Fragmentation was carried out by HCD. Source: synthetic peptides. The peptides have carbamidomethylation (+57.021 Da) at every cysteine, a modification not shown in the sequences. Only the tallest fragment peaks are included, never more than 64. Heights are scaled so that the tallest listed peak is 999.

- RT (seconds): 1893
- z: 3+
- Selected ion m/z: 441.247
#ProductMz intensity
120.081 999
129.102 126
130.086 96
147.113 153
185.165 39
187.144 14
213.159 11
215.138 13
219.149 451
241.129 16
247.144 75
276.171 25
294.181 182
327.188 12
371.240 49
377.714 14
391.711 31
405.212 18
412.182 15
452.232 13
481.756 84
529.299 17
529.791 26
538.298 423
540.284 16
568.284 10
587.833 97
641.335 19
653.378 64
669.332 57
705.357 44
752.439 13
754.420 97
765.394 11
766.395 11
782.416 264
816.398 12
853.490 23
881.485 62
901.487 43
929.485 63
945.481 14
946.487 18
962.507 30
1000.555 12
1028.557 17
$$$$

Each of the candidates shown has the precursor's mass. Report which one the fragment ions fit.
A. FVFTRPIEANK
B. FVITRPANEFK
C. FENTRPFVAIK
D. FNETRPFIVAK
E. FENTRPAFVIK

Final answer: B, FVITRPANEFK.

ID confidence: confident
Labelled peaks: y(1) +K = 147.113, y(2) +F = 294.181, y(6) = 705.357, y(8) +TR = 962.507, y(8)^2+ = 481.756, y(9)^2+ +I = 538.298, y(10)^2+ +V = 587.833, b(2) +FV = 247.144, b(9) = 1028.557, y(1)-18 = 129.102, y(1)-17 = 130.086, y(2)-18 = 276.171, y(3)-18 = 405.212, y(8)-17 = 945.481, y(9)-17^2+ = 529.791, a(2) = 219.149, a(9) = 1000.555, VI-28 internal = 185.165, IT-28 internal = 187.144, VI internal = 213.159, IT internal = 215.138, ITR internal = 371.240, PANE internal = 412.182, immonium F = 120.081